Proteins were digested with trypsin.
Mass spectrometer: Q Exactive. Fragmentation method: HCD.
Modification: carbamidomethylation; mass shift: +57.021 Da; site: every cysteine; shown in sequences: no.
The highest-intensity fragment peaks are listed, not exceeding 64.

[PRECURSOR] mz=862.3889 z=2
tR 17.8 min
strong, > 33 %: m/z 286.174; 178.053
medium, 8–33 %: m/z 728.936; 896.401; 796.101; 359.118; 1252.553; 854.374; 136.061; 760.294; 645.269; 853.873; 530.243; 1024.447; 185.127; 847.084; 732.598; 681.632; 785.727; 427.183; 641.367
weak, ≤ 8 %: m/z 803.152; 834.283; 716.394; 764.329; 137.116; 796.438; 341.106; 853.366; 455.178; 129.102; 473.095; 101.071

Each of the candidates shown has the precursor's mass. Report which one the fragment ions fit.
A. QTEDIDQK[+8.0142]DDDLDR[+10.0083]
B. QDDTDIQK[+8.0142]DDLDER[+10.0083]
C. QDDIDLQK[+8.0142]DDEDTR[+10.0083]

C, sequence QDDIDLQK[+8.0142]DDEDTR[+10.0083].

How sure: 99%
Peaks accounted for:
185.127,y1
286.174,y2
530.243,y4
645.269,y5
760.294,y6
896.401,y7
359.118,b3
341.106,b3-H2O
455.178,b4-NH3
101.071,a1
853.873,parent-NH3 2+
854.374,parent-NH3 2+ isotope